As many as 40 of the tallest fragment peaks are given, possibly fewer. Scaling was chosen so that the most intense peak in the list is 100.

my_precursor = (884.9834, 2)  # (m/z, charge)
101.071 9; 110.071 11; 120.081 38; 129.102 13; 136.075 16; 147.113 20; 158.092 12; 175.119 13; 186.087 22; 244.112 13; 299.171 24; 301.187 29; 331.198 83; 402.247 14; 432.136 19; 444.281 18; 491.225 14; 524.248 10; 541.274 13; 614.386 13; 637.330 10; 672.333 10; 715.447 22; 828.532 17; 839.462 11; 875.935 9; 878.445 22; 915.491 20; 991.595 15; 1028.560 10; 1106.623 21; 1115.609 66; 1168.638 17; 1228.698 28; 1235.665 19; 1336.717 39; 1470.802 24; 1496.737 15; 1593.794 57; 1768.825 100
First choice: NALNQISLWDGIIPSK
Estimated probability: 0.99
PTMs: none
Formula: C80H129N21O24
Calculated monoisotopic mass: 1767.9519 Da
Precursor error: +0.2 ppm
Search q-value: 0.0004
Observed mass: 1767.952 Da
Fragment ions:
147.11,y1
331.20,y3
444.28,y4
614.39,y6
915.49,y8
1115.61,y10
1228.70,y11
1470.80,y13
186.09,b2
299.17,b3
541.27,b5
129.10,y1-H2O
524.25,b5-NH3
637.33,b6-NH3
158.09,a2
101.07,Imm-Q

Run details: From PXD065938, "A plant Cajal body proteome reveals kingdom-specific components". The biological material was derived from Nicotiana benthamiana. Sample conditions: material: leaf nuclear fractions and isolated Cajal bodies; extract: fluorescence-activated sorted nuclei and particles, crosslink reversed; method: label-free, Orbitrap Exploris 480, top20 HCD; pooled peak list. The digest was prepared with trypsin. Fragment peaks have been charge-reduced to 1+ wherever their charge could be determined.